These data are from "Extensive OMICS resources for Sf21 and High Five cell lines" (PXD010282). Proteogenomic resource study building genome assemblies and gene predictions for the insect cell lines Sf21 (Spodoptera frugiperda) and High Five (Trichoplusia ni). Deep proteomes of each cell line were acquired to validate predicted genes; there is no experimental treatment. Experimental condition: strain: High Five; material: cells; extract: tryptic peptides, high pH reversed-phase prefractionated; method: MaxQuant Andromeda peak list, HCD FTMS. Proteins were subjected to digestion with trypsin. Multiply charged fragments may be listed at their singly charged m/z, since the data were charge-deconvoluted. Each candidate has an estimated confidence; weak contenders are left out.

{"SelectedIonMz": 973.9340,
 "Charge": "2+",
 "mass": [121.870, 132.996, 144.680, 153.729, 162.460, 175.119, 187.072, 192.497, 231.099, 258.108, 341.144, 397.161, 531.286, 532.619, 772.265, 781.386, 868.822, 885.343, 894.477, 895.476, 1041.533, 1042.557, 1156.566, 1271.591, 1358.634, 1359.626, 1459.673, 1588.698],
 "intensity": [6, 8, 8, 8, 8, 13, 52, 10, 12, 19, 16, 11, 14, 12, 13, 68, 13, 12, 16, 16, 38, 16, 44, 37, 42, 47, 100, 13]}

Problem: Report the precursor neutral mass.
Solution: 1945.853 Da; that is (m/z − 1.00728) times 2.

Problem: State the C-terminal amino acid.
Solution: Arginine, symbol R.

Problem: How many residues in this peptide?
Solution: A total of 17 residues.

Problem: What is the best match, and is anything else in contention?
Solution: DAATETSDDFLSYQVER
Match confidence: 99%

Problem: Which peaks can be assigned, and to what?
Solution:
- y1, 175.119
- b2, 187.072
- int TE, 231.099
- b3, 258.108
- b4-18, 341.144
- y4, 531.286
- y6, 781.386
- y7, 894.477
- y7+i, 895.476
- y8, 1041.533
- y9, 1156.566
- y10, 1271.591
- y11, 1358.634
- y11+i, 1359.626
- y12, 1459.673
- y13, 1588.698

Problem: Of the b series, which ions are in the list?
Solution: b2 and b3.